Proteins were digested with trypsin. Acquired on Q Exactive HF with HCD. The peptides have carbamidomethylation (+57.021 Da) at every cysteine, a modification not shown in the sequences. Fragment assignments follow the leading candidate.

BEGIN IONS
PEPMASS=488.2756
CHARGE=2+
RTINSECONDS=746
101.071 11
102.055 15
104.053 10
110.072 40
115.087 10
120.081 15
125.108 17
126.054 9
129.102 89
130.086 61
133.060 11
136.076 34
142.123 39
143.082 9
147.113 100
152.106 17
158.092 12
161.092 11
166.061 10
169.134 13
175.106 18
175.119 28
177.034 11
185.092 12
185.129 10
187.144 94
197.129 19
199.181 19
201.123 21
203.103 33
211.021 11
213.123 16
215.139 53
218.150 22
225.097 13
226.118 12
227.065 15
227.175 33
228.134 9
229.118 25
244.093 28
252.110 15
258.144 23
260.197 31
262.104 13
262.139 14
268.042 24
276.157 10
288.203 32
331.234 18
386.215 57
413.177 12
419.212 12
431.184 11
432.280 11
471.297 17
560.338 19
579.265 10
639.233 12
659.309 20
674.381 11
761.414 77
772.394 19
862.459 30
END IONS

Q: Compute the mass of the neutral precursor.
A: Evaluating 2 × (m/z − 1.00728) gives 974.537 Da.

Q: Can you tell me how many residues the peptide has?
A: 10 amino acid residues.

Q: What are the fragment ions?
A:
147.11,y(1) +K
218.15,y(2) +A
331.23,y(3) +I
432.28,y(4) +T
560.34,y(6) +GA
674.38,y(7) +N
761.41,y(8) +S
862.46,y(9) +T
215.14,b(2) +LT
129.10,y(1)-H2O
130.09,y(1)-NH3
201.12,y(2)-NH3
197.13,b(2)-H2O
187.14,a(2)

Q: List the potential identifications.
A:
1. LTSNGATIAK (99%)

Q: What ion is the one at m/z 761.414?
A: The m/z 761.414 peak is y(8), meaning the last 8 residues (SNGATIAK), charge 1+.

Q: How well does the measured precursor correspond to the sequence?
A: Taking 488.2771 as the calculated m/z, the error equals -3.1 ppm.